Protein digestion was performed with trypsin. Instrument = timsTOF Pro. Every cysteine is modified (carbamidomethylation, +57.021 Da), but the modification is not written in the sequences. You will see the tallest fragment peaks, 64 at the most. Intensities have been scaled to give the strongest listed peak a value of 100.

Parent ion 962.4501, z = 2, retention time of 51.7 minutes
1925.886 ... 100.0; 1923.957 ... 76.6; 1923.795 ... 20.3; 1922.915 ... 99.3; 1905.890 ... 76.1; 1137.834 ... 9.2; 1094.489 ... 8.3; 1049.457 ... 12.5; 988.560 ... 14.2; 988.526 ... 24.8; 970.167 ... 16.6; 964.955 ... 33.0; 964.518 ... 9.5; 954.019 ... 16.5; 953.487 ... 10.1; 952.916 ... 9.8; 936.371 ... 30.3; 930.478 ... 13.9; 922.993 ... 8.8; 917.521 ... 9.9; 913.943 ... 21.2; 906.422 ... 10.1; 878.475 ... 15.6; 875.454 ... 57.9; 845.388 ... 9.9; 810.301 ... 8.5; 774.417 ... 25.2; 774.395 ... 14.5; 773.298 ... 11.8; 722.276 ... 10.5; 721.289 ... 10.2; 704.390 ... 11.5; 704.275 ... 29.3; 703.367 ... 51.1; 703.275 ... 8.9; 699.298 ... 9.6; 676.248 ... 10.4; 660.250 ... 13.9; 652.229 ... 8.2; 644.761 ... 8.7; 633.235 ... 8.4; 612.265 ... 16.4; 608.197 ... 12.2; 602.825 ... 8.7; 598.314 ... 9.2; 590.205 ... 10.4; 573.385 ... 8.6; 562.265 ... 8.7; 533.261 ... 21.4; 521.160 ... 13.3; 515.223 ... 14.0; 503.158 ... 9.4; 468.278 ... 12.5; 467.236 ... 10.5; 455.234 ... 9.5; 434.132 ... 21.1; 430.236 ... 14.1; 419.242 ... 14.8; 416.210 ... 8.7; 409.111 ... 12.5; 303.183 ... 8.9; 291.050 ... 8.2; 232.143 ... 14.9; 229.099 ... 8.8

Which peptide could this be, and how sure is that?
1) ACSDSSLSQITAGLDSVGR, very strong, 99%

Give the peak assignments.
mz,ion
875.454,y9
703.367,y7
936.371,b9
774.417,y8
988.526,y10
533.261,y5
434.132,b4
232.143,y2
521.160,b5
1049.457,b10
608.197,b6
721.289,b7
503.158,b5-H2O
703.275,b7-H2O
416.210,internal SLSQ